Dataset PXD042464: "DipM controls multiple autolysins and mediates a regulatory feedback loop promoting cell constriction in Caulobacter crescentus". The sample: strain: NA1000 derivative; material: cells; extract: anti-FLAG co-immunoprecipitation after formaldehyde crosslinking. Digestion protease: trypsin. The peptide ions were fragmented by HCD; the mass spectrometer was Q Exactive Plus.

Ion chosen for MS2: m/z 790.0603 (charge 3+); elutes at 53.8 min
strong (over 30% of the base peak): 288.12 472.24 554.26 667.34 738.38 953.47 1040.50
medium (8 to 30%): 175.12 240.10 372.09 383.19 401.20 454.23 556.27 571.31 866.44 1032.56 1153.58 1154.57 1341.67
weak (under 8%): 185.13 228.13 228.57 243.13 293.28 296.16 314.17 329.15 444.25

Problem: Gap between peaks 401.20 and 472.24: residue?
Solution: The two peaks differ by 71.04; this matches alanine (A), residue mass 71.04.

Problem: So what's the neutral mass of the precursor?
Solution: Neutral mass = 3 × (m/z − 1.00728) = 2367.159 Da.

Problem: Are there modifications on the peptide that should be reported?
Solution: No.

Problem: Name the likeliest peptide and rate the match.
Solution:
1) SAELAVQQEASTLSSQALSYER | 99%

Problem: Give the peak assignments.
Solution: y_1 at 175.12 | internal LA at 185.13 | internal VQ at 228.13 | internal EL at 243.13 | b_3 at 288.12 | internal AEL-H2O at 296.16 | internal AEL at 314.17 | internal QEA at 329.15 | b_4-H2O at 383.19 | b_4 at 401.20 | a_5 at 444.25 | b_5-H2O at 454.23 | b_5 at 472.24 | y_4 at 554.26 | b_6 at 571.31 | y_5 at 667.34 | y_6 at 738.38 | y_7 at 866.44 | y_8 at 953.47 | y_9 at 1040.50 | y_10 at 1153.58 | y_12 at 1341.67

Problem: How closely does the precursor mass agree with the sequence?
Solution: Using the theoretical m/z of 790.0591, one obtains an error of +1.5 ppm.

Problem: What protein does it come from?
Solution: Type I secretion protein CdzB, adaptor (cdzB, A0A0H3C5E3), residues 197 to 218.

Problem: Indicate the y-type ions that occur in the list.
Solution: y1, y4, y5, y6, y7, y8, y9, y10 and y12.

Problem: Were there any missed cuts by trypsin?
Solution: No.